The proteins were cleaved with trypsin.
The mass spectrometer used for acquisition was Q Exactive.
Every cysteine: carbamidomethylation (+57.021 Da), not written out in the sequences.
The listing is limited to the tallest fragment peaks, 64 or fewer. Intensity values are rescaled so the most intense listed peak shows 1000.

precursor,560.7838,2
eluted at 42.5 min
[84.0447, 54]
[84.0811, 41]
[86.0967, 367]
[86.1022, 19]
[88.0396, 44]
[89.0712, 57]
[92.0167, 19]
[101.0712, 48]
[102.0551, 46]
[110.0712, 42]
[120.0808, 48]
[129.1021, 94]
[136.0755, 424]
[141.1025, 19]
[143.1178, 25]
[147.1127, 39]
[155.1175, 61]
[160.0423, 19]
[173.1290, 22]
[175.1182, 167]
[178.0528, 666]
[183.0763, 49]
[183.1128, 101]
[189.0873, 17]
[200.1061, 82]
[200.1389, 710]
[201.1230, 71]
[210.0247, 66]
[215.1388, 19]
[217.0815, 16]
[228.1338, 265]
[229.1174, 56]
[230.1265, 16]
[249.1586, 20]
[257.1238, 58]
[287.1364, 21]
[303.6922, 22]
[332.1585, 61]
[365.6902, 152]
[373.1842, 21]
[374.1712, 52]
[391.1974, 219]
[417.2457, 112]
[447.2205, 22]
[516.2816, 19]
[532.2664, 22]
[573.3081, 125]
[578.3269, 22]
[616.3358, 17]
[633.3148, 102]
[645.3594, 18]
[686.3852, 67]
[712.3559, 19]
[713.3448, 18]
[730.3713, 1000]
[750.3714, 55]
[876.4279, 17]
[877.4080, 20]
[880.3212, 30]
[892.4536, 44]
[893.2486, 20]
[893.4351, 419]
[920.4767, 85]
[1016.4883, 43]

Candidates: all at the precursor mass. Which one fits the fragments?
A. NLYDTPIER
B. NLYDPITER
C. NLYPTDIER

Choice C, NLYPTDIER. How many b and y ions match? 8 for A, 7 for B and 10 for C.

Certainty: 0.99
Ion assignments: 175.1182 = y1; 417.2457 = y3; 532.2664 = y4; 633.3148 = y5; 730.3713 = y6; 365.6902 = y6 2+; 893.4351 = y7; 447.2205 = y7 2+; 228.1338 = b2; 391.1974 = b3; 287.1364 = y2-NH3; 712.3559 = y6-H2O; 713.3448 = y6-NH3; 373.1842 = b3-H2O; 374.1712 = b3-NH3; 200.1389 = a2; 189.0873 = int(TD-CO); 201.1230 = int(DI-CO); 217.0815 = int(TD); 229.1174 = int(DI); 84.0447 = imm E-H2O; 86.0967 = imm L/I; 88.0396 = imm D; 102.0551 = imm E; 136.0755 = imm Y
Probable co-eluting peptide: AQGLGDAGGFVK (2+, m/z 560.29): 147.1127 = y1; 257.1238 = b3; 578.3269 = y6; 750.3714 = y8; 920.4767 = y10